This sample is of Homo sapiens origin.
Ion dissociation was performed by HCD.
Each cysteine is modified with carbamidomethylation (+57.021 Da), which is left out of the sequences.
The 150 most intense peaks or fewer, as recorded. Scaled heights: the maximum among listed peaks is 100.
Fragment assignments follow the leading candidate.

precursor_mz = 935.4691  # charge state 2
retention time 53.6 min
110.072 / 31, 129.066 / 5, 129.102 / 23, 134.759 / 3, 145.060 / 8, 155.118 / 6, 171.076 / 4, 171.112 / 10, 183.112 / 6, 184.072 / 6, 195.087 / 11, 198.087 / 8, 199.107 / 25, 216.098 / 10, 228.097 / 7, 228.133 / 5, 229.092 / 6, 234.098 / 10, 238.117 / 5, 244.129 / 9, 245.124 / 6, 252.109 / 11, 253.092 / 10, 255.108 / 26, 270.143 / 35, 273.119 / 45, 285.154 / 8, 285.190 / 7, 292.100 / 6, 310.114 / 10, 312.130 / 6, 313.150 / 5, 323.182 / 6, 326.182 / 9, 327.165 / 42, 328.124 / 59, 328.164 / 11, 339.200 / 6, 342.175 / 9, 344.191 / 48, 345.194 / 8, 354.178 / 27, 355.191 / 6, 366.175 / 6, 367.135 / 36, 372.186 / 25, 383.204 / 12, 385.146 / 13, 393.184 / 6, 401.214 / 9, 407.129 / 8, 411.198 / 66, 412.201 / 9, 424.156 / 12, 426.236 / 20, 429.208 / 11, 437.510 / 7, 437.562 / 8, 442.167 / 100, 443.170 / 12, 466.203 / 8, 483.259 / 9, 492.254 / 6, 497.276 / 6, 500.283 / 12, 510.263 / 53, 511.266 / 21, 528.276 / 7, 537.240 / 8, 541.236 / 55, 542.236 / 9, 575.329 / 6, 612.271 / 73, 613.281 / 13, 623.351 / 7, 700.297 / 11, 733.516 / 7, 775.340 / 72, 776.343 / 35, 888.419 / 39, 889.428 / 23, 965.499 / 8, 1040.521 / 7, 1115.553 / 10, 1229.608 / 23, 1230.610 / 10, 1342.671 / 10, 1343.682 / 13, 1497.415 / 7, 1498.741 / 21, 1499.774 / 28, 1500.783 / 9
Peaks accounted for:
y5 442.17
y7 612.27
y8 775.34
b6-H2O 411.20
y3 328.12
y6 541.24
b7-H2O 510.26
a5 344.19
b4 273.12
y9 888.42
y4-H2O 367.14
y8+i 776.34
imm(H) 110.07
b5-H2O 354.18
b4-H2O 255.11
b5 372.19
y9+i 889.43
b7-H2O+i 511.27
y4 385.15
y13+i 1343.68
a7 500.28
y5+i 443.17
y5-H2O 424.16
GGH internal 252.11
GH internal 195.09
b6 429.21
AV internal 171.11
b3 216.10
y13 1342.67
y11 1115.55
y3-H2O 310.11
HD internal 253.09
y6+i 542.24
b6-H2O+i 412.20
LNN internal 342.18
a6 401.21
b3-H2O 198.09
b2 145.06
b11-NH3 965.50
a5+i 345.19
GAGV internal 285.15
b7 528.28
b8-H2O 623.35
NN internal 229.09
a4 245.12
y10-H2O^2 492.25
GA internal 129.07
LN internal 228.13
Top hit: SGAGVGVLNNLLYAVGGHDG (0.90)
Modified residues: none | Precursor mass error: -7.7 ppm | Explained intensity: 69% | Backbone bonds with an ion: 14 of 19 | Species: Homo sapiens